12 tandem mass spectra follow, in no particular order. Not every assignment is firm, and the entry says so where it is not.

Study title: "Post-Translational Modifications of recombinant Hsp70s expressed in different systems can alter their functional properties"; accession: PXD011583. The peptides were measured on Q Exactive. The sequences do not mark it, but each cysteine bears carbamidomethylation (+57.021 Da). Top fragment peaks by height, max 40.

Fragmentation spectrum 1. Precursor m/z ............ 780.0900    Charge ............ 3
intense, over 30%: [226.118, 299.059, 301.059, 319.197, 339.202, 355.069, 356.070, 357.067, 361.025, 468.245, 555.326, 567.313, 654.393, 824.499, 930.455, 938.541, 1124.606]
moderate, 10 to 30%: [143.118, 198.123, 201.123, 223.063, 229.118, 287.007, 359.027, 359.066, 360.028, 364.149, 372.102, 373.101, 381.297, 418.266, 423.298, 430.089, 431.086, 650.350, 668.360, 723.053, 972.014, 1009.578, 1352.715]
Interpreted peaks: no ion series assigned
Rank 1: none found

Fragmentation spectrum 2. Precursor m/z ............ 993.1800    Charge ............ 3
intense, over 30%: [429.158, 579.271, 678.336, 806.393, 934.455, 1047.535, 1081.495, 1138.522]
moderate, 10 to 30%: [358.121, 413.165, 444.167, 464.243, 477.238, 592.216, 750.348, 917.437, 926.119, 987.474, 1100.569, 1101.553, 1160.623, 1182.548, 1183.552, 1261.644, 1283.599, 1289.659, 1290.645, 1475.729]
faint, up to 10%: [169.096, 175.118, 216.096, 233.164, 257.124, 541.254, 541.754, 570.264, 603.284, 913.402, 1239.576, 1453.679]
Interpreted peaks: no ion series assigned
Rank 1: unidentified

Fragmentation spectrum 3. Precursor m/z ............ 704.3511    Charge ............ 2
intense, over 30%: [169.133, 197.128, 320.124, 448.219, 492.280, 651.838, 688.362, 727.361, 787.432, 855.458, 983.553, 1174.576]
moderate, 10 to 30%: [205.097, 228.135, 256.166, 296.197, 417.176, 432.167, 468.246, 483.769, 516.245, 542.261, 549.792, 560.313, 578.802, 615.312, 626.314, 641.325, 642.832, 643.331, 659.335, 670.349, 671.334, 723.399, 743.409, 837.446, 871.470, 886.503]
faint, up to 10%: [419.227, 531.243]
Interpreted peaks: no ion series assigned
Rank 1: no peptide assigned

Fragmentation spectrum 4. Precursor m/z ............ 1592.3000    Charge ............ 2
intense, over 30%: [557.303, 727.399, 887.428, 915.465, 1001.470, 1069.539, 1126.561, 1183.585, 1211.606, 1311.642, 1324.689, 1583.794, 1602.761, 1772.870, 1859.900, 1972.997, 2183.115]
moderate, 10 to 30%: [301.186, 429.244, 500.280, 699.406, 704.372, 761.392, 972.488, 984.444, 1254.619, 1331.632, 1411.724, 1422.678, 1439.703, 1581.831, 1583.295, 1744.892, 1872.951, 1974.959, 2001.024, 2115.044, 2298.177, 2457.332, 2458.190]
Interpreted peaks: 301.186: y3 | 429.244: y4 | 557.303: y6 | 704.372: y7 | 761.392: y8 | 915.465: y10 | 972.488: y11 | 1069.539: y12 | 1126.561: y13 | 1183.585: y14 | 1254.619: y15 | 1311.642: y16 | 1439.703: y17 | 1602.761: y18 | 1772.870: y20 | 1859.900: y21 | 1972.997: y22 | 2183.115: y24 | 727.399: b6 | 887.428: b7 | 1001.470: b8 | 1211.606: b10 | 1324.689: b11 | 1411.724: b12 | 1581.831: b14 | 1744.892: b15 | 1872.951: b16 | 2001.024: b18 | 2115.044: b20 | 1422.678: y17-NH3 | 984.444: b8-NH3 | 699.406: a6 | 1583.295: prec-H2O²⁺ | 1583.794: prec-NH3²⁺
Rank 1: KELEQVCNPIISGLYQGAGGPGPGGFGAQGPK
How sure: confident

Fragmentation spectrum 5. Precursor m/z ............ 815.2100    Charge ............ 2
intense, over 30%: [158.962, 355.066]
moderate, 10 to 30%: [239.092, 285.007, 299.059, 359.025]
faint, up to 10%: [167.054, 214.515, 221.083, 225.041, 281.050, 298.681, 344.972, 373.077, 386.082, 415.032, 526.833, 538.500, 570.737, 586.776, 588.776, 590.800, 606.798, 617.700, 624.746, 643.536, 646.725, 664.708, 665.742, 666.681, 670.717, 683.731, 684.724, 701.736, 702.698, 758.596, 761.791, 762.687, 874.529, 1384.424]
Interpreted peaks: no ion series assigned
Rank 1: unknown

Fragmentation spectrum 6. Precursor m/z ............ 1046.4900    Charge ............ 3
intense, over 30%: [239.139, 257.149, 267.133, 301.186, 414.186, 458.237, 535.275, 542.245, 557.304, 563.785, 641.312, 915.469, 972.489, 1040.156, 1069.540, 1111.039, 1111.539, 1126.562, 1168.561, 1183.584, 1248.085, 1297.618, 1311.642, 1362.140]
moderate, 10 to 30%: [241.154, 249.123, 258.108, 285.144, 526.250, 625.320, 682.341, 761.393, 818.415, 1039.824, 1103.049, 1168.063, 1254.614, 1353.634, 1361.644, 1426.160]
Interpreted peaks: no ion series assigned
Rank 1: no peptide assigned

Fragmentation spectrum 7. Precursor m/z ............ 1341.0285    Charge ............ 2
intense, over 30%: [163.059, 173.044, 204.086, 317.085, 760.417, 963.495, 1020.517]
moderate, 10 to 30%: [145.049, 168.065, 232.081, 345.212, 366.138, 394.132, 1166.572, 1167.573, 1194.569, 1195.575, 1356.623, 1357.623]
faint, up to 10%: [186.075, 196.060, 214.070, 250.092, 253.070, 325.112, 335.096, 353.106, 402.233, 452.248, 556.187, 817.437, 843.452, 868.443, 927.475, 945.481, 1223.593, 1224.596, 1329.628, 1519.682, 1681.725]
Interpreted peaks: no ion series assigned
Rank 1: unidentified

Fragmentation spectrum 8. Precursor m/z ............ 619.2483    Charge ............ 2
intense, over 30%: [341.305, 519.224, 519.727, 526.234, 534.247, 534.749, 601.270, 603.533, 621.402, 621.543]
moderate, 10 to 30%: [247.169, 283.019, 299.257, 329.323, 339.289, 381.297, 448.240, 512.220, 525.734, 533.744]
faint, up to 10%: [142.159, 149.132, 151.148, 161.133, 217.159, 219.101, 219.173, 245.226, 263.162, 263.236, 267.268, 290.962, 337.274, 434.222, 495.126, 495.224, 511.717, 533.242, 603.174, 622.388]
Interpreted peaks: no ion series assigned
Rank 1: no confident match

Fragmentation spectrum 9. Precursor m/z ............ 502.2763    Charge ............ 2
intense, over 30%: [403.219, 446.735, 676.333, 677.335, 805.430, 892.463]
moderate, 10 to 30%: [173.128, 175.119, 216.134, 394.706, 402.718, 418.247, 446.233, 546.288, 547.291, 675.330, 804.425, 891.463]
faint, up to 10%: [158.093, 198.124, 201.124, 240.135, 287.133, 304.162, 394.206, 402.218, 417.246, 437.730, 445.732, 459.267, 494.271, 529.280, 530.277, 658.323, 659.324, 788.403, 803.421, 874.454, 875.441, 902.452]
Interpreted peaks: no ion series assigned
Rank 1: unknown

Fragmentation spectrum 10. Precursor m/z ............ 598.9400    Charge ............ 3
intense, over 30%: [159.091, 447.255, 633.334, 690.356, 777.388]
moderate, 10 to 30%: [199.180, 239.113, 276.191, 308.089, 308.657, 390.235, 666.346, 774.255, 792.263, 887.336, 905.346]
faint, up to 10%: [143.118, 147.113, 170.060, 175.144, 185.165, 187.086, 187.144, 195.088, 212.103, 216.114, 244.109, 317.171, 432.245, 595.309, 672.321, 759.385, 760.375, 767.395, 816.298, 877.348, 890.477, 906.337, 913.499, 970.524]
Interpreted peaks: no ion series assigned
Rank 1: no peptide assigned

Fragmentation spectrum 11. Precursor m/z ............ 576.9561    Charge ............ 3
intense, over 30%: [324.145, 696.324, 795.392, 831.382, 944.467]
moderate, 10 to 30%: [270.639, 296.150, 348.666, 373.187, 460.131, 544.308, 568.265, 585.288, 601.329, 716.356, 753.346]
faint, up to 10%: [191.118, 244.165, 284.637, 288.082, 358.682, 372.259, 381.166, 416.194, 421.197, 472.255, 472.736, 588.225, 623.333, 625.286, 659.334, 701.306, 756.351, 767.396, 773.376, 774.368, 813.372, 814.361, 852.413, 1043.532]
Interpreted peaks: no ion series assigned
Rank 1: unidentified

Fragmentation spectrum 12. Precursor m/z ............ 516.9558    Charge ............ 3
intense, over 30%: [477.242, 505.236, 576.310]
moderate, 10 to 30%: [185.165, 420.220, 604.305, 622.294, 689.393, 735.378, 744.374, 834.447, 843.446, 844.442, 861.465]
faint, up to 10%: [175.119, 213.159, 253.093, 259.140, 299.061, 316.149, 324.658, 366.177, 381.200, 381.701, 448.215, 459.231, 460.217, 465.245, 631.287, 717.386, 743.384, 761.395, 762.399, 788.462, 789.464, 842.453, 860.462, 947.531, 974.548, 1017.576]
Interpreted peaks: no ion series assigned
Rank 1: no confident match